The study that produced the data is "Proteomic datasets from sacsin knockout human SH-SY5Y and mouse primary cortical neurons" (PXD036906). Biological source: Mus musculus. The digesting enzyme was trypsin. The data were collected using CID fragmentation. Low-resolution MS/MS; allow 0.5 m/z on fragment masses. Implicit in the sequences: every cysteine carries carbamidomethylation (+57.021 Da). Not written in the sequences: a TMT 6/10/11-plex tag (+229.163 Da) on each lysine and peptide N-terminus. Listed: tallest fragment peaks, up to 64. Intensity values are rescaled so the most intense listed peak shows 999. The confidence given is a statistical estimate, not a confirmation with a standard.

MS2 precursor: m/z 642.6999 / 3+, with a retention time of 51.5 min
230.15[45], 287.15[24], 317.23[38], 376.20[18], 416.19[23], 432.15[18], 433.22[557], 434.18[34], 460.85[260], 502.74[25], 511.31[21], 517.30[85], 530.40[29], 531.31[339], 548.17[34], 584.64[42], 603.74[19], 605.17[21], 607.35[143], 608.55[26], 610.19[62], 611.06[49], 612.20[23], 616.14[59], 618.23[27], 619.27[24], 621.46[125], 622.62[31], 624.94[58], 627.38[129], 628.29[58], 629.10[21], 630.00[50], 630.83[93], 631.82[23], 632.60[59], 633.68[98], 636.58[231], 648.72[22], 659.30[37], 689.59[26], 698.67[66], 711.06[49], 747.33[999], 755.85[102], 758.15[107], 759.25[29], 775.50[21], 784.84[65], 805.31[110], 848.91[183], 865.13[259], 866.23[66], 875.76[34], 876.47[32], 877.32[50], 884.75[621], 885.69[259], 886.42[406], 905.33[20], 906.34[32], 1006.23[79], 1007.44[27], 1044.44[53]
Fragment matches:
376.20  y1 +K
548.17  y3 +DG
511.31  y7²⁺
755.85  y11²⁺
805.31  y12²⁺ +V
317.23  b1 +S
517.30  b3 +VT
758.15  b5 +LQ
905.33  b6 +F
531.31  b7²⁺ +R
747.33  b11²⁺
433.22  y2 or y6²⁺
636.58  p-H2O³⁺
759.25  b5 M+1
Peptide: SVTLQFRPGYDGK (confidence 99%)
Mods: only the fixed ones
Molecular formula: C82[13C]8H142N20[15N]2O24
Calculated mass: 1925.0776 Da
Error: +0.1 ppm
Matched intensity: 40%
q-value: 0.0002